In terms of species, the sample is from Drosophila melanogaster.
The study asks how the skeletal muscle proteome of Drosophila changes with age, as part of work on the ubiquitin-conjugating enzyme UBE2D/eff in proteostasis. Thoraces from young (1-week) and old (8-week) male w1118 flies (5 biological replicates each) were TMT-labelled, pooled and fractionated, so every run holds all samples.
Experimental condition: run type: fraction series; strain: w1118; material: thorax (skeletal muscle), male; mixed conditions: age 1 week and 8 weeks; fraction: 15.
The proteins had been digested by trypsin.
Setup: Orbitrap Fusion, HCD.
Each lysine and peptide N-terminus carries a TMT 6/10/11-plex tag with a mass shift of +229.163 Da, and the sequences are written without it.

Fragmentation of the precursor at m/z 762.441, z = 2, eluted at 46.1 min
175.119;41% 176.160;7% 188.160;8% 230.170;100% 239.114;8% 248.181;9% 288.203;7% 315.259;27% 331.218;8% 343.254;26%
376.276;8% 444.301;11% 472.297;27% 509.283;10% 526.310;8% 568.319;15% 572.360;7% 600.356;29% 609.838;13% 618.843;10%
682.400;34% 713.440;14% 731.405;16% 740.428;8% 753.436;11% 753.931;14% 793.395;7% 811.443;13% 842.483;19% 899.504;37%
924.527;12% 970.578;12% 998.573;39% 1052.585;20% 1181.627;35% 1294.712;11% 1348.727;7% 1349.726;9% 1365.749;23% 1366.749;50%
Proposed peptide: IEQIEGVHTIR [99%]
Molecular formula: C64[13C]4H115N18[15N]O20 | Monoisotopic mass: 1522.8670 Da | Bonds covered: 10 of 10 | Measured neutral mass: 1522.867 Da
Marked peaks: 175.119 (y1), 288.203 (y2), 526.310 (y4), 682.400 (y6), 811.443 (y7), 924.527 (y8), 1052.585 (y9), 1181.627 (y10), 343.254 (b1), 472.297 (b2), 600.356 (b3), 713.440 (b4), 842.483 (b5), 899.504 (b6), 998.573 (b7), 568.319 (b8++), 618.843 (b9++), 509.283 (y4-NH3), 609.838 (b9-H2O++), 315.259 (a1), 444.301 (a2), 572.360 (a3), 970.578 (a7), 753.436 (p-H2O++), 753.931 (p-NH3++), 239.114 (internal HT), 230.170 (whole tag)